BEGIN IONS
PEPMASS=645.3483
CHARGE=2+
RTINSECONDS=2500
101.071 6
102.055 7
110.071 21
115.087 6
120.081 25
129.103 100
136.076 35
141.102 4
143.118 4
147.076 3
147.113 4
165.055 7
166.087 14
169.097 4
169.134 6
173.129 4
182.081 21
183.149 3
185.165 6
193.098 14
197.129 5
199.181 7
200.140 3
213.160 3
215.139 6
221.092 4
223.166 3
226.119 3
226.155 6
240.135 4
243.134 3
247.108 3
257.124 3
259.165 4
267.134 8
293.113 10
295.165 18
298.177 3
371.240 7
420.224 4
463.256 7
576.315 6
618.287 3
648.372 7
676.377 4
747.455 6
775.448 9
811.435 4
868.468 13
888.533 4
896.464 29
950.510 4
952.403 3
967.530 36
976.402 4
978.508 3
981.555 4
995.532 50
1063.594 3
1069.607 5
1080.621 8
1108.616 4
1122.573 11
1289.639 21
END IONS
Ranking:
#1 GYKAKQGYVIY, probability 0.99
Modified residues: none
Formula: C62H92N14O16
Monoisotopic mass: 1288.6816 Da
Precursor mass error: +0.4 ppm
Intensity explained: 34%
Bond coverage: 6 of 10
Protein match: Large ribosomal subunit protein eL15 (RPL15, P61313)
Residues: 52-62
Precursor neutral mass: 1288.682 Da
Stretches of unproven order: G1-Y2, K3-A4, K5-Q6, G7-Y8
Labelled peaks:
  995.53 b9
  136.08 imm. Y
  896.46 b8
  182.08 y1
  295.17 y2
  193.10 a2
  868.47 a8
  1080.62 a10
  101.07 imm. Q
  1069.61 y9
  676.38 b6
  1108.62 b10
  221.09 b2
  420.22 b4
  978.51 b9-NH3

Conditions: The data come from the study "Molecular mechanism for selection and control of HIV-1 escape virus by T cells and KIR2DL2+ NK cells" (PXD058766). The study's record names Homo sapiens and Human immunodeficiency virus 1. HLA class I-peptide complexes immunoprecipitated with W6/32 from infected cells, acid-eluted, RP-HPLC pre-fractionated into odd/even pools; nanoLC C18 60 min gradient, Q Exactive HF-X DDA, HCD. Recorded for this sample: strain: CD4.221-C*12:02; material: B lymphoblastoid cells; treatment: HIV-1 NL4-3 PolV472A infection; genotype: virus Pol V472A mutant; time: 3 days post infection; extract: HLA class I peptides (W6/32 immunoprecipitation); fraction: even fraction pool. Enzyme: none (no digestion step).